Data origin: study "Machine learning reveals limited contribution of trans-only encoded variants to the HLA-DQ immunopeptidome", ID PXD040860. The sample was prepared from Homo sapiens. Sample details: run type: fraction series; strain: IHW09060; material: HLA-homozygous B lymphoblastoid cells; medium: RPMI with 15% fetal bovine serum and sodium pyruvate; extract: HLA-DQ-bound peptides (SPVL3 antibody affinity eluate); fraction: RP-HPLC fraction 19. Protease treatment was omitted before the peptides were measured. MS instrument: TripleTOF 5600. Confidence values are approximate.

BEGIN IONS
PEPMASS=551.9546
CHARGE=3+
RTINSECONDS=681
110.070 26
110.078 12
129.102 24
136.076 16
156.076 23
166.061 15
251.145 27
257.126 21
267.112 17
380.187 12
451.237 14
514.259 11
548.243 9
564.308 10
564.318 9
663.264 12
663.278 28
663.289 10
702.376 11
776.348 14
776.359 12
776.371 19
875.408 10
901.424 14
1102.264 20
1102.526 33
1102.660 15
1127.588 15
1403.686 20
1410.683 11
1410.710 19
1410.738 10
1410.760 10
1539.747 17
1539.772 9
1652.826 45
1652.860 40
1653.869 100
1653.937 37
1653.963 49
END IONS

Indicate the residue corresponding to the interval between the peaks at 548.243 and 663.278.
They sit 115.035 apart, and that matches aspartate (D) (residue mass 115.027).

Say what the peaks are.
y1 +H at 156.08, y2 +T at 257.13, y4 +YQ at 548.24, y5 +D at 663.28, y6 +I at 776.36, y7 +V at 875.41, y12 at 1403.69, y12²⁺ at 702.38, y13³⁺ +H at 514.26, b2 +IH at 251.15, b3 +E at 380.19, b4 +A at 451.24, b5 +L at 564.32, p at 1653.87, imm(H) at 110.07, imm(Y) at 136.08

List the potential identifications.
IHEALKSVIDYQTH
Conf.: 0.99
Other contenders: none